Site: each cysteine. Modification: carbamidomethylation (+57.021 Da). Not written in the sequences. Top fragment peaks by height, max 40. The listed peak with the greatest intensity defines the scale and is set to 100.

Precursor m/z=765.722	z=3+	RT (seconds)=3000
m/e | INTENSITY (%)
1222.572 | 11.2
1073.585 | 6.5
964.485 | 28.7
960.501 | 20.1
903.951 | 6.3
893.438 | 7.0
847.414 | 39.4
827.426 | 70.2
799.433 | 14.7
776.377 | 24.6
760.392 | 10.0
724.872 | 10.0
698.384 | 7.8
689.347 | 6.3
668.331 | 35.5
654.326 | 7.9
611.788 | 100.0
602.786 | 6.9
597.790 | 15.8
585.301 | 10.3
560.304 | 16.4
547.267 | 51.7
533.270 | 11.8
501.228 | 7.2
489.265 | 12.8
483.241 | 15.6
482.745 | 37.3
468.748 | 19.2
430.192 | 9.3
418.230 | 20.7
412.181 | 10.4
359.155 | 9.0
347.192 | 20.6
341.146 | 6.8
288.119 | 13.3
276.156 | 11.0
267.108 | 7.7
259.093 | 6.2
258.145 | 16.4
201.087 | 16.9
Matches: {"AELDRLEHEELLASEAAAAEK": "99%"}
Modified residues: none | Molecular formula: C97H159N27O37 | Calculated monoisotopic mass: 2294.1390 Da | Explained intensity: 85% | Bonds covered: 16 of 20
Matched peaks:
b(2)	201.087
y(2)-H2O	258.145
int EE	259.093
int EH	267.108
y(2)	276.156
int ASE	288.119
y(3)	347.192
int ASEA	359.155
y(4)	418.230
b(8)^2+	482.745
y(5)	489.265
b(9)^2+	547.267
y(6)	560.304
b(5)	585.301
b(10)-H2O^2+	602.786
b(10)^2+	611.788
b(11)^2+	668.331
y(7)	689.347
b(6)	698.384
b(12)^2+	724.872
b(13)^2+	760.392
y(8)	776.377
a(7)	799.433
b(7)	827.426
y(9)	847.414
b(16)^2+	903.951
y(10)	960.501
b(8)	964.485
y(11)	1073.585
b(10)	1222.572

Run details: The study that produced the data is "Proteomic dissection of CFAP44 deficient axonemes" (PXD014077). The sample was taken from Leishmania mexicana MHOM/GT/2001/U1103. Proteolytic enzyme: trypsin. Acquired on Q Exactive with HCD.